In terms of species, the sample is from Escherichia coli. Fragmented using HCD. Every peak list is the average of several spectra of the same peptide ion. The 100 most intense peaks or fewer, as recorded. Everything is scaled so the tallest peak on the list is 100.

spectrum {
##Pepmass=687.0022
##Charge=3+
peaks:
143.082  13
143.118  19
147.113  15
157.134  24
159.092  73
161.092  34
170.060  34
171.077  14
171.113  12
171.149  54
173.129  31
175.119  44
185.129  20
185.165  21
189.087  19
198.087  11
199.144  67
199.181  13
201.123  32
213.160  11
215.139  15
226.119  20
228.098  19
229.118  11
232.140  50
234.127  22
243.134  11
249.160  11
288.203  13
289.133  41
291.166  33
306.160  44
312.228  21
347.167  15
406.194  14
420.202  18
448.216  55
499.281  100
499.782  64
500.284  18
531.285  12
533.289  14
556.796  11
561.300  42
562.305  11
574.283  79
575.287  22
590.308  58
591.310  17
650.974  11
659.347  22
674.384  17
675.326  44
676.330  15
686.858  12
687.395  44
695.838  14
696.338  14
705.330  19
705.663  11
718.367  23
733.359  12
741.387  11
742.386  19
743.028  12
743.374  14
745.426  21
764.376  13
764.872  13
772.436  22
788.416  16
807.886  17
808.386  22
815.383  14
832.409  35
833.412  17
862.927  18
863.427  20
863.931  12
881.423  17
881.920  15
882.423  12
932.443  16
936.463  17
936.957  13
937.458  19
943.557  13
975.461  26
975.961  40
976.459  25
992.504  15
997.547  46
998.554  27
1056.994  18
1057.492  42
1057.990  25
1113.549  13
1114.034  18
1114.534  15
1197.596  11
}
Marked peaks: y1 +K = 147.113, y3 +GS = 291.166, y4 +D = 406.194, y6 +PA = 574.283, y7 +T = 675.326, y8 +I = 788.416, y10 +GF = 992.504, a2 = 306.160, a3 = 420.202, imm. W = 159.092, y6 M+1 = 575.287, y7 M+1 = 676.330
Rank 1: WFNESK(+71.04)GFGFITPADGSK
Match probability: 0.99
Monoisotopic mass: 2057.9847 Da
Intensity explained: 16%
Cleavages seen: 7 of 17
Species: Escherichia coli
Order not fixed by the main ion series: W1-F8, G9-F10, P13-A14, G16-S17